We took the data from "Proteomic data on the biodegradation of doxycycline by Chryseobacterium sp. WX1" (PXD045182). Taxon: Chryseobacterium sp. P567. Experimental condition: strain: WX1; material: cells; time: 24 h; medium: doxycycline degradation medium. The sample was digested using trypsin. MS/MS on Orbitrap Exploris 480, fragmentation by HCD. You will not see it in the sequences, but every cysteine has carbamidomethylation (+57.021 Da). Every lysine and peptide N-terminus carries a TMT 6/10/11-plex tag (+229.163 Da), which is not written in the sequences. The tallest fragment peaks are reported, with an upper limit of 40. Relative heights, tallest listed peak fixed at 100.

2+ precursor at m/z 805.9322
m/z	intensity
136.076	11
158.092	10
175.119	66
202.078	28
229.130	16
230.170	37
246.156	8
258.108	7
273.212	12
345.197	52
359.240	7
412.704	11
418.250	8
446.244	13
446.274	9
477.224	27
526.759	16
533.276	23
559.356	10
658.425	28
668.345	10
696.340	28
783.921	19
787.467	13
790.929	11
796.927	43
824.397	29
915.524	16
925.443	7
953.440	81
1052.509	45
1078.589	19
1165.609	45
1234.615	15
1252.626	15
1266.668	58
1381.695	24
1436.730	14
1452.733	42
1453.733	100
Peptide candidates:
1) DTSYQEVLSLAR (0.99)
PTMs: only the fixed ones; Elemental formula: C67[13C]4H116N17[15N]O24; Calculated monoisotopic mass: 1609.8514 Da; Precursor error: -1.0 ppm; Matched intensity: 66%; Bonds covered: 11 of 11; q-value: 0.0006; Measured neutral mass: 1609.850 Da
Peaks accounted for: y1 +R = 175.119, y2 +A = 246.156, y3 +L = 359.240, y4 +S = 446.274, y5 +L = 559.356, y6 +V = 658.425, y7 +E = 787.467, y8 +Q = 915.524, y9 +Y = 1078.589, y11 +TS = 1266.668, b1 +D = 345.197, b2 +T = 446.244, b3 +S = 533.276, b4 +Y = 696.340, b5 +Q = 824.397, b6 +E = 953.440, b7 +V = 1052.509, b9 +LS = 1252.626, y1-NH3 = 158.092, y2-NH3 = 229.130, b9-H2O = 1234.615, a2 = 418.250, a4 = 668.345, a6 = 925.443, precursor-H2O(2+) = 796.927, internal QE = 258.108, immonium Y = 136.076, intact tag = 230.170